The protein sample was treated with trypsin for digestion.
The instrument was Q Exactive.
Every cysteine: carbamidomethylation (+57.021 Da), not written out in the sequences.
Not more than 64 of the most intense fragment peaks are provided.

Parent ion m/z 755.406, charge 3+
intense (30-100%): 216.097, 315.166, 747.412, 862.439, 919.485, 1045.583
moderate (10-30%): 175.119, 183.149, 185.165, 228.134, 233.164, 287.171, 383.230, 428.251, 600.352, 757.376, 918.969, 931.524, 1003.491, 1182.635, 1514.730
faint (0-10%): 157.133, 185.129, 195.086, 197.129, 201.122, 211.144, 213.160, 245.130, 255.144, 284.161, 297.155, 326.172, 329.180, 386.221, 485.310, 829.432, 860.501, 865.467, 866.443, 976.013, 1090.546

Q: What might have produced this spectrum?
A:
1) SGAVLLPIDSEHNAIFQSLPR (almost certain, 99%)

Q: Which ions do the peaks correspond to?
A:
175.119	y1
600.352	y5
747.412	y6
860.501	y7
931.524	y8
1045.583	y9
1182.635	y10
757.376	y13++
862.439	y15++
918.969	y16++
216.097	b3
315.166	b4
428.251	b5
255.144	y2-NH3
228.134	y4-NH3++
297.155	b4-H2O
287.171	a4
157.133	AI-CO internal
183.149	LP-CO internal
185.129	AI internal
185.165	VL-CO internal
201.122	SL internal
211.144	LP internal
213.160	VL internal
326.172	PID internal
329.180	QSL internal

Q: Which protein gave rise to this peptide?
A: 1-deoxy-D-xylulose 5-phosphate reductoisomerase (dxr, Q9KGU6), residues 145 to 165.

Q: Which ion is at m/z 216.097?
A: The signal at m/z 216.097 corresponds to b3, namely the first 3 residues (SGA), charge 1+.